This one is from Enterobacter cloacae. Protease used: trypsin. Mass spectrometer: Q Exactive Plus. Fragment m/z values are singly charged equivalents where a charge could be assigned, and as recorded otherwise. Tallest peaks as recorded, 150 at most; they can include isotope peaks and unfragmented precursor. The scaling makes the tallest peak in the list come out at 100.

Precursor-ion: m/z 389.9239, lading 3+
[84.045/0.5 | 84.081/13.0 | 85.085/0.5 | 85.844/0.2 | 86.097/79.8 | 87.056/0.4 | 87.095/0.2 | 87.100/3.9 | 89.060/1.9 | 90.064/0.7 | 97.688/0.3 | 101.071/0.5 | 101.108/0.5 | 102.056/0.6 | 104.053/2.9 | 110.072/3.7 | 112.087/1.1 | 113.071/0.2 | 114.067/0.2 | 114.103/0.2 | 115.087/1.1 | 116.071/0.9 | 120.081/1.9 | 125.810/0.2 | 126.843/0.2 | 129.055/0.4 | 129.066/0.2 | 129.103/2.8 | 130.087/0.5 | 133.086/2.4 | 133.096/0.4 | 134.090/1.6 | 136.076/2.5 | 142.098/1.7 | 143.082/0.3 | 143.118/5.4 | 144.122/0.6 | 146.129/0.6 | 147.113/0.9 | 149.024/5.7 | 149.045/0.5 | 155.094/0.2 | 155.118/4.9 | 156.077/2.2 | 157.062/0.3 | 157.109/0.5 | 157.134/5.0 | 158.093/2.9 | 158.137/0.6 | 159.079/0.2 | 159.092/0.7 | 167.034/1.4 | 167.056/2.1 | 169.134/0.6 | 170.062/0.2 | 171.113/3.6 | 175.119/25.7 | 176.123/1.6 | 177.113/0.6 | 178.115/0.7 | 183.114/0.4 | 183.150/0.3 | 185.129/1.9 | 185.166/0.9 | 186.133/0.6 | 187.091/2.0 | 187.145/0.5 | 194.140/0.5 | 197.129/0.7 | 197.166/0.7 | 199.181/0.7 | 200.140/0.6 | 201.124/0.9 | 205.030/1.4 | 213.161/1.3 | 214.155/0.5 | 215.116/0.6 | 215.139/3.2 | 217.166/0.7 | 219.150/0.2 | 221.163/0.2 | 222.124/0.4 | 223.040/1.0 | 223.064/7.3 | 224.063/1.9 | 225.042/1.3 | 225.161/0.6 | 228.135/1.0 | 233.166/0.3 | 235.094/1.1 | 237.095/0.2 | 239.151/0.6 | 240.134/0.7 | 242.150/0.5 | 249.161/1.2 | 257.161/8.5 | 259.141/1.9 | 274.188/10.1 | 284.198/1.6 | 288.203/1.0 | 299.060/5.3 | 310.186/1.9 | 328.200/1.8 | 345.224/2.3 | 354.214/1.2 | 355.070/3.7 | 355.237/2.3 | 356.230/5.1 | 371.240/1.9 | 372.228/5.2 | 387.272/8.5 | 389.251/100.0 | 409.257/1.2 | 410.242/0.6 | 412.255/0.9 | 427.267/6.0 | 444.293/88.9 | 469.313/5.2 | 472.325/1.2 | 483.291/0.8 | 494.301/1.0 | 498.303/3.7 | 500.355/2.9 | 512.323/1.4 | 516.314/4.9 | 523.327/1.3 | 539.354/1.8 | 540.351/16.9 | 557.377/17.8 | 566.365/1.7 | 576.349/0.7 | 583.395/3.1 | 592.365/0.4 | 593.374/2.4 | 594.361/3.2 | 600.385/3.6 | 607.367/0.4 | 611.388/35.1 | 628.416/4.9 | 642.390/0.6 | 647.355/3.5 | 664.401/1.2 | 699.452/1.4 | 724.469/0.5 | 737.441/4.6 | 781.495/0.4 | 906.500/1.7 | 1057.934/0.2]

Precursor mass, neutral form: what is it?
It is 1166.750 Da, since (m/z − 1.00728) × 3 gives that value.

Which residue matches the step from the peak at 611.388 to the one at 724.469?
A gap of 113.081 fits leucine or isoleucine (L/I), residue mass 113.084.

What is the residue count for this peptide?
11 amino acid residues.

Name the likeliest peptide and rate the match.
KQVLAAIGLVR
Conf.: firm, 99%
Competing matches: nothing close

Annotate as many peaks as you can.
175.119 y1 +R, 274.188 y2 +V, 387.272 y3 +L, 194.140 y3^2, 444.293 y4 +G, 557.377 y5 +I, 628.416 y6 +A, 699.452 y7 +A, 257.161 b2 +KQ, 356.230 b3 +V, 469.313 b4 +L, 540.351 b5 +A, 611.388 b6 +A, 724.469 b7 +I, 781.495 b8 +G, 157.109 y1-H2O, 158.093 y1-NH3, 427.267 y4-NH3, 239.151 b2-H2O, 240.134 b2-NH3, 120.081 b2-H2O^2, 523.327 b5-NH3, 593.374 b6-H2O, 594.361 b6-NH3, 101.108 a1, 583.395 a6, 115.087 int. AA-CO, 143.082 int. AA, 143.118 int. IG-CO, 157.134 int. LA-CO, 171.113 int. IG, 185.129 int. LA, 185.166 int. VL-CO, 200.140 int. QV-CO, 213.161 int. VL, 228.135 int. QV, 242.150 int. AIG, 284.198 int. VLA, 355.237 int. VLAA, 412.255 int. QVLA, 84.045 immonium Q-NH3, 84.081 immonium K-NH3, 86.097 immonium L/I, 101.071 immonium Q, 112.087 immonium R-NH3, 85.085 immonium K-NH3 isotope, 87.100 immonium L/I isotope, 144.122 int. IG-CO isotope, 158.137 int. LA-CO isotope, 176.123 y1 isotope, 186.133 int. LA isotope

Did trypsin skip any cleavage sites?
Missed cleavages: 1; C-terminal to K1.

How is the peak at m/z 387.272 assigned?
You are looking at y3 at m/z 387.272, which corresponds to the last 3 residues (LVR), charge 1+.

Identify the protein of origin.
Inorganic triphosphatase (HWQ14_08525, A0A7H8UCU7), residues 252 to 262; the same sequence is also encoded elsewhere (other genes: 1).